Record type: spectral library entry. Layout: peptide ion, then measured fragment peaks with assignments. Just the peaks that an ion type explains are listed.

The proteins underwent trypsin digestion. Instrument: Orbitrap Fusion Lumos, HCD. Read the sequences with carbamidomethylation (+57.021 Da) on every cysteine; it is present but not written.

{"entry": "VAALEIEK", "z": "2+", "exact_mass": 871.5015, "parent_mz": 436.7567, "mz_values": [129.10, 130.09, 143.12, 147.11, 171.11, 242.15, 258.14, 276.15, 314.17, 385.21, 389.24, 518.28, 631.36, 702.40, 773.44], "intensity_values": [63.1, 17.0, 100.0, 24.7, 45.3, 19.0, 22.3, 22.2, 14.5, 10.0, 10.9, 11.6, 22.3, 61.9, 57.6], "ion": ["y1-H2O", "y1-NH3", "a2", "y1", "b2", "b3", "y2-H2O", "y2", "internal ALE", "internal AALE", "y3", "y4", "y5", "y6", "y7"]}
Probability correct: 99%

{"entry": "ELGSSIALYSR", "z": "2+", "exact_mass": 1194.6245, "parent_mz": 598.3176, "mz_values": [136.08, 173.13, 175.12, 201.12, 215.14, 225.12, 243.13, 262.15, 369.18, 425.21, 538.30, 609.33, 640.33, 722.42, 809.45, 896.48, 935.49, 953.50], "intensity_values": [11.6, 10.3, 15.4, 7.1, 60.8, 27.8, 8.5, 11.2, 8.8, 25.8, 29.6, 80.5, 6.1, 33.3, 38.4, 19.7, 7.3, 100.0], "ion": ["imm. Y", "internal SI-CO", "y1", "internal SI", "a2", "b2-H2O", "b2", "y2", "b4-H2O", "y3", "y4", "y5", "b7-H2O", "y6", "y7", "y8", "y9-H2O", "y9"]}
Probability correct: 99%